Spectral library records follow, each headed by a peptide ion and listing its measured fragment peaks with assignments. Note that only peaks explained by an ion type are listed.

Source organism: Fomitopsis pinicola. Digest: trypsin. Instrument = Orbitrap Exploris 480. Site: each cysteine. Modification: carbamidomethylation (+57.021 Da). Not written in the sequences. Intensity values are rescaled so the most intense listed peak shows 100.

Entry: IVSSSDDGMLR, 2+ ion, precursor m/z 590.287
175.119	21	y1
185.165	75	a2
187.107	12	internal VS
213.160	25	b2
476.267	25	y4
793.349	12	y7
880.380	20	y8
967.413	100	y9
1066.479	13	y10
Probability: 0.99

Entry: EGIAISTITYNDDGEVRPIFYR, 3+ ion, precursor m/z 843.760
157.134	8	internal IA-CO
175.119	15	y1
185.129	9	internal IA
187.072	15	b2
201.124	15	internal IS
229.119	7	internal EV
282.143	22	b3-H2O
300.157	33	b3
343.198	5	a4
353.182	19	b4-H2O
371.193	30	b4
475.785	5	y7²⁺
568.812	42	y9²⁺
626.328	18	y10²⁺
740.866	9	y12²⁺
822.395	17	y13²⁺
872.918	49	y14²⁺
929.460	25	y15²⁺
979.977	26	y16²⁺
1014.500	7	b19-NH3²⁺
1014.999	11	b19-NH3²⁺ isotope
1023.500	100	y17²⁺
1080.041	28	y18²⁺
1115.567	30	y19²⁺
Probability: 0.99